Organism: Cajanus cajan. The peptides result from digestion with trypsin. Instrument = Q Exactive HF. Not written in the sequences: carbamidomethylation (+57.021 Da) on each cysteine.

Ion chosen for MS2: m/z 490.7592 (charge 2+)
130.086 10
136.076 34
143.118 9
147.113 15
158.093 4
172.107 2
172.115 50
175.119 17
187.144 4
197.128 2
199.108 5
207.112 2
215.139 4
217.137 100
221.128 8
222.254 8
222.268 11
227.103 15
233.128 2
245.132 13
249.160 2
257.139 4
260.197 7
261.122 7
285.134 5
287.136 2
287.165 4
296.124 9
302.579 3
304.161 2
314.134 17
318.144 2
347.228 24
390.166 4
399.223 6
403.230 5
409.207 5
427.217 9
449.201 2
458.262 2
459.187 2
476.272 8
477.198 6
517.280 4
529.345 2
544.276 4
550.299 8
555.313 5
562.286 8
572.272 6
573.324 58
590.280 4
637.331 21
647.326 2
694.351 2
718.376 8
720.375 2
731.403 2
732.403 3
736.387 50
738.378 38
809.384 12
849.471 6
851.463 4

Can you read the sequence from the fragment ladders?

A neutral mass of 979.504 Da follows from the precursor at m/z 490.7592 with charge 2+.

y-ion ladder, read starting at the C-terminus, from H2O plus a proton (19.018):
y1 147.113: +128.095 = K
y2 260.197: +113.084 = L/I
y3 347.228: +87.031 = S
y4 476.272: +129.044 = E
y5 573.324: +97.052 = P
y6 736.387: +163.063 = Y
y7 849.471: +113.084 = L/I
Mass difference, last y ion to MH+: 131.04 = M

Peptide match MIYPESLK; calc. mass 979.505 Da. The ladders do not distinguish L from I.

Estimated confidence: 0.99
Fragment annotation: 130.09 [y1-NH3+] | 136.08 [imm(Y)] | 147.11 [y1+] | 199.11 [internal-PE-CO] | 217.14 [a2+] | 227.10 [internal-PE] | 233.13 [internal-YP-CO] | 245.13 [b2+] | 260.20 [y2+] | 261.12 [internal-YP] | 287.17 [y5++] | 296.12 [internal-PES-H2O] | 314.13 [internal-PES] | 347.23 [y3+] | 390.17 [internal-YPE] | 427.22 [internal-PESL] | 458.26 [y4-H2O+] | 476.27 [y4+] | 477.20 [internal-YPES] | 555.31 [y5-H2O+] | 573.32 [y5+] | 718.38 [y6-H2O+] | 736.39 [y6+] | 849.47 [y7+]